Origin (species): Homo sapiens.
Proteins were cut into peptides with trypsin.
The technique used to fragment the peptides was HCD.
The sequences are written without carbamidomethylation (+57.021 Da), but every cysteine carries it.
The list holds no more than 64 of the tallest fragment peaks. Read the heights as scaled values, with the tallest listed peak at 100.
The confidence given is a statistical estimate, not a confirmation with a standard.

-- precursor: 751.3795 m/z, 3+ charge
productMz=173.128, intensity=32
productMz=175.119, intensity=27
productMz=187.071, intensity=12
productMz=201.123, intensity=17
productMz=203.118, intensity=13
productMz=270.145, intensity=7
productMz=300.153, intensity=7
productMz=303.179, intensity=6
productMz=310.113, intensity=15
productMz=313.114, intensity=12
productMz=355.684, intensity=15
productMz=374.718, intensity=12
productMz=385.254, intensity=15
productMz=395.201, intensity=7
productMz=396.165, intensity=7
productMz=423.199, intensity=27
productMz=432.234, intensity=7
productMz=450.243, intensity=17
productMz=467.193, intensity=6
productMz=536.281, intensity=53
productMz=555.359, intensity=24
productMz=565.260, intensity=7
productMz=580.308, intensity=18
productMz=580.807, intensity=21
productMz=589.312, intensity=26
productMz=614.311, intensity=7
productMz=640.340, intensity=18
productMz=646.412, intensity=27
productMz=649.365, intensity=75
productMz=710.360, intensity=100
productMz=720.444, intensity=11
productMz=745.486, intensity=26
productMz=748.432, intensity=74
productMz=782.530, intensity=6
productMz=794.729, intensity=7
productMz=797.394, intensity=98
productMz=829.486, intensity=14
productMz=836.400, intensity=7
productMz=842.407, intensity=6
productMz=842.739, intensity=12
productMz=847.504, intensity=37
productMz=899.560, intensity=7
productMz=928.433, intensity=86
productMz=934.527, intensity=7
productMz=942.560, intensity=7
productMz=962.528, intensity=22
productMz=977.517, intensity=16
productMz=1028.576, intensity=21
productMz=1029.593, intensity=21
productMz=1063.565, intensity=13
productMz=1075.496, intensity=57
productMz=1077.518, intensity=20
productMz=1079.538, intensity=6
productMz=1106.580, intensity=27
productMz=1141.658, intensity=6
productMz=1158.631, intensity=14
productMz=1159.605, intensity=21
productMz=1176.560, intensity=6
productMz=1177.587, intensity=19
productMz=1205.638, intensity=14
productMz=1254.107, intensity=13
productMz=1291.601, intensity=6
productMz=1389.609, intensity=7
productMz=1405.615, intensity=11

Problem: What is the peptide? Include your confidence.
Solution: HGDIILVVDNTFMSPYFQR (near certain)

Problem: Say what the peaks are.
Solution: 175.119 y(1) | 303.179 y(2) | 310.113 b(3) | 355.684 y(5)(2+) | 374.718 b(7)(2+) | 395.201 a(4) | 423.199 b(4) | 432.234 y(3)-18 | 450.243 y(3) | 467.193 int. TFMS | 536.281 b(5) | 580.308 b(11)-18(2+) | 580.807 b(11)-18(2+) isotope | 589.312 b(11)(2+) | 649.365 b(6) | 710.360 y(5) | 748.432 b(7) | 797.394 y(6) | 829.486 b(8)-18 | 847.504 b(8) | 928.433 y(7) | 934.527 a(9) | 962.528 b(9) | 1075.496 y(8) | 1159.605 b(11)-18 | 1405.615 y(11)

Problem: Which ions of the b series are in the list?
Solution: b3, b4, b5, b6, b7, b8, b9 and b11.

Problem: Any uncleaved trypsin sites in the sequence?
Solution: No, none.

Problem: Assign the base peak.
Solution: m/z 710.360 = y(5); the last 5 residues (PYFQR), charge 1+.